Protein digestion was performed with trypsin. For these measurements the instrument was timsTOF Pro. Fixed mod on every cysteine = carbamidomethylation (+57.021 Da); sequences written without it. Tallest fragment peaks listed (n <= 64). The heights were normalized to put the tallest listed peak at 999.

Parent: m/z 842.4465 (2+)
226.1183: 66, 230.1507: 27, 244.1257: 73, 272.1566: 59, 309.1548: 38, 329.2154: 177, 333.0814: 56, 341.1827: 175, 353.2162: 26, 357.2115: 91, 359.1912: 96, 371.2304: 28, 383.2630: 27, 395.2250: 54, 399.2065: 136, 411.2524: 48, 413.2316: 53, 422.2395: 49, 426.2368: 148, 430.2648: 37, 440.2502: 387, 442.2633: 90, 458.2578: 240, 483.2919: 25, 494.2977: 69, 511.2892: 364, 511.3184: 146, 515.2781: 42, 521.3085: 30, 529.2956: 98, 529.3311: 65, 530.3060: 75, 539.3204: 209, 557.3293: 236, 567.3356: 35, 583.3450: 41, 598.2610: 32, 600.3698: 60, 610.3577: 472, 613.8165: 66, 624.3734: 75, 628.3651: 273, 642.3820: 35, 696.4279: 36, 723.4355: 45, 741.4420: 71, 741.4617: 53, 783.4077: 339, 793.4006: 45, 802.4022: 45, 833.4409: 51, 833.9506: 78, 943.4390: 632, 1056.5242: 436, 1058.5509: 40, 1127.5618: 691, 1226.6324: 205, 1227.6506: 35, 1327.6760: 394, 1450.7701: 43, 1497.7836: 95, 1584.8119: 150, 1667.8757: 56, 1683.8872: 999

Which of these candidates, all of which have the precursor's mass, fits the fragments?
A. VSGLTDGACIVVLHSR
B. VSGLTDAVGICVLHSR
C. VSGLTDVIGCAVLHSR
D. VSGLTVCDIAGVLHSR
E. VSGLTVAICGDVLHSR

Choice E (VSGLTVAICGDVLHSR). Matched b and y ions per candidate: 9 for A, 9 for B, 9 for C, 11 for D and 16 for E.

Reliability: 99%
Annotation: 226.1183 [b3-H2O] | 244.1257 [b3] | 329.2154 [a4] | 357.2115 [b4] | 359.1912 [int. SGLT] | 371.2304 [int. GLTV] | 399.2065 [y3] | 430.2648 [a5] | 440.2502 [b5-H2O] | 458.2578 [b5] | 529.3311 [a6] | 539.3204 [b6-H2O] | 557.3293 [b6] | 600.3698 [a7] | 610.3577 [b7-H2O] | 613.8165 [y11^2+] | 628.3651 [b7] | 723.4355 [b8-H2O] | 741.4420 [b8] | 783.4077 [y7] | 833.4409 [precursor-H2O^2+] | 943.4390 [y8] | 1056.5242 [y9] | 1127.5618 [y10] | 1226.6324 [y11] | 1327.6760 [y12] | 1497.7836 [y14] | 1584.8119 [y15] | 1683.8872 [precursor]